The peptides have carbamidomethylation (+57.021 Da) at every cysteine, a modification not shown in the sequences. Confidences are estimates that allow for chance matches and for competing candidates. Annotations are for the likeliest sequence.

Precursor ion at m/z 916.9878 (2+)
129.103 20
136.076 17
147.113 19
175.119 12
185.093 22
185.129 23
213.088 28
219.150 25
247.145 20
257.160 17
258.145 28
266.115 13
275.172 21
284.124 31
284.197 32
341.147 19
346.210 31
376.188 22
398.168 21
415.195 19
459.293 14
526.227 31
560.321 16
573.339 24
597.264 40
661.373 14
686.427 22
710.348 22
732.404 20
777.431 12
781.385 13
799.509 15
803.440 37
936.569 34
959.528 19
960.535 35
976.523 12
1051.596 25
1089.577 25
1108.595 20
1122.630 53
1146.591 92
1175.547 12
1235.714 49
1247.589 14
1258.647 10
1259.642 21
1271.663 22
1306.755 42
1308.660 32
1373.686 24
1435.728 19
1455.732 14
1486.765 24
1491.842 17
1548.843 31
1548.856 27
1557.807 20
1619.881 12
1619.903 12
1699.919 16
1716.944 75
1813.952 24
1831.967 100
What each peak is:
y1: 147.113
y2: 275.172
y3: 346.210
y4: 459.293
y5: 573.339
y6: 686.427
y7: 799.509
y8: 936.569
y9: 1051.596
y10: 1122.630
y11: 1235.714
y12: 1306.755
y14: 1491.842
y15: 1548.843
y16: 1619.881
y17: 1716.944
b2: 213.088
b3: 284.124
b4: 341.147
b5: 398.168
b6: 526.227
b7: 597.264
b8: 710.348
b9: 781.385
b13: 1259.642
b14: 1373.686
b15: 1486.765
b16: 1557.807
y1-H2O: 129.103
y2-H2O: 257.160
y2-NH3: 258.145
y17-NH3: 1699.919
b3-H2O: 266.115
a2: 185.093
prec: 1831.967
AL internal: 185.129
Match: DPAGGQALADHLLNLAQK as its M+1 isotope
Estimated confidence: 0.90
Modifications: none
Formula: C79H130N24O26
Bond coverage: 17 of 17
Measured neutral mass: 1831.961 Da (M+1 peak)

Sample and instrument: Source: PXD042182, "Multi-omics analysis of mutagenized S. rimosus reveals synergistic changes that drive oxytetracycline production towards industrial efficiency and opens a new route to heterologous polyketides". Organism(s): Streptomyces rimosus subsp. rimosus. Recorded for this sample: material: cells. The enzyme used for digestion was trypsin. MS used: Q Exactive HF. Note that fragments of known charge are reported as if singly charged.